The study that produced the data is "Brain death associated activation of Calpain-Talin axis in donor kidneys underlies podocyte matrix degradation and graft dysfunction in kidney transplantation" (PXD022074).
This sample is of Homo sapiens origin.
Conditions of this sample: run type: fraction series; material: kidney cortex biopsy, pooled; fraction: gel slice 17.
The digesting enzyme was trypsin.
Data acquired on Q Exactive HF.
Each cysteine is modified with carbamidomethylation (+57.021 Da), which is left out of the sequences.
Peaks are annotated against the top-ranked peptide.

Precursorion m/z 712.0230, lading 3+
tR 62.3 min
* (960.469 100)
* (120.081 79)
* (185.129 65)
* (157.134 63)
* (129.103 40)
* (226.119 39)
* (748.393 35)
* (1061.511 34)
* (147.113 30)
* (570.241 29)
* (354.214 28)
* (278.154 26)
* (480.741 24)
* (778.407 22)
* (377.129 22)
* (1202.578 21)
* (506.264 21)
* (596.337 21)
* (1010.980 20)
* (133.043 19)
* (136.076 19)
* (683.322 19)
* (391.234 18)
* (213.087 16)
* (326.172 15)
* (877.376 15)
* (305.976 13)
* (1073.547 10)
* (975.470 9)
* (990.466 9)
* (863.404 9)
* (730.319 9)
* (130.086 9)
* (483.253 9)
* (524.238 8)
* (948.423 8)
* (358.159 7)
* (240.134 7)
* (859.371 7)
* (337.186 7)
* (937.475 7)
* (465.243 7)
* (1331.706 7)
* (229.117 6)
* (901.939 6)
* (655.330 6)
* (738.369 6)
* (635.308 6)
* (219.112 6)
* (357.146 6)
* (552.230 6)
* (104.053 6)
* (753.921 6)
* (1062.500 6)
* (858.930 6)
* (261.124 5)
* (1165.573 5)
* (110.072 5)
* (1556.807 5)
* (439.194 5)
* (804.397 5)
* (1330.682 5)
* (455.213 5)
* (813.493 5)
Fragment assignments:
960.469 y8
120.081 Imm-F
185.129 b2
157.134 a2
129.103 y1-H2O
226.119 int PQ
748.393 y6
1061.511 b9
147.113 y1
570.241 int PDLED
354.214 int PQK
278.154 y2
480.741 y8^2
778.407 y13^2
1202.578 y10
506.264 y4
596.337 int PQKEL
1010.980 y17^2
133.043 Imm-C(cam)
683.322 int PDLEDL
391.234 y3
213.087 int PD
326.172 int LPD
1073.547 y9
975.470 y16^2
863.404 y7
130.086 y1-NH3
483.253 int PQKE
358.159 int DLE
229.117 int DL
901.939 y15^2
635.308 y5
219.112 int AF
104.053 Imm-M
261.124 y2-NH3
1330.682 y11
455.213 int ELPD
Best match: IAFSCPQKELPDLEDLMK, near certain
Modifications: only the fixed ones | Theoretical neutral mass: 2133.0486 Da | Precursor error: -0.7 ppm | Share of listed intensity explained: 80% | Bonds covered: 15 of 17 | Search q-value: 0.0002 | Taxon: Homo sapiens | Stretches of unproven order: S4-C5, P6-Q7